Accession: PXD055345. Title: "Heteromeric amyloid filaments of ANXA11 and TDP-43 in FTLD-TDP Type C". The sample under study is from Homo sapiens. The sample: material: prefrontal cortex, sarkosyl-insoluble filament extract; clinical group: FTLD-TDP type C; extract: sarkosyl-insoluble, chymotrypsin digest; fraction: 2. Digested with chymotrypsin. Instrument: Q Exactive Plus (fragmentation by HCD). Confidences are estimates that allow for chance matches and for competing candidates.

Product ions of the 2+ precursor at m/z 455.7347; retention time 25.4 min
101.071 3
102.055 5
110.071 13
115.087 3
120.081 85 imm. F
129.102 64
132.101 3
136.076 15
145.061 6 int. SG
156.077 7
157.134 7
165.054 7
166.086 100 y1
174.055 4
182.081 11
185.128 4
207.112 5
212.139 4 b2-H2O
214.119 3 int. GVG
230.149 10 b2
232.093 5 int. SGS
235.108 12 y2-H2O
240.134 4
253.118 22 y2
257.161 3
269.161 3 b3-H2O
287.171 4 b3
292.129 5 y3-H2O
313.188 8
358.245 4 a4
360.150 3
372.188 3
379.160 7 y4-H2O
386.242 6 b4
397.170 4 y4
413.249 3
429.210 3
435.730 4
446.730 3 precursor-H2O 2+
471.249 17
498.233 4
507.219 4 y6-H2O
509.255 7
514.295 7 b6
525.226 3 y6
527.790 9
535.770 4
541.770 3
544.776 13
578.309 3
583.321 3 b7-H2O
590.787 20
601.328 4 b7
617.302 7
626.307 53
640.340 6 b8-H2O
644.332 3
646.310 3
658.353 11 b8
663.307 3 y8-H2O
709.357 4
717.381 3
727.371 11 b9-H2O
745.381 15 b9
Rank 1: TKGVGASGSF [almost certain, 99%]
Error: -0.8 ppm
Intensity explained: 51%
Bond coverage: 7 of 9
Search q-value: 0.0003
Protein: Histone H1.0 (H1-0, P07305)
Organism: Homo sapiens
Neutral mass: 909.455 Da
Termini: one end was not made by the enzyme
Residues whose order the peaks leave open: T1-K2, G5-A6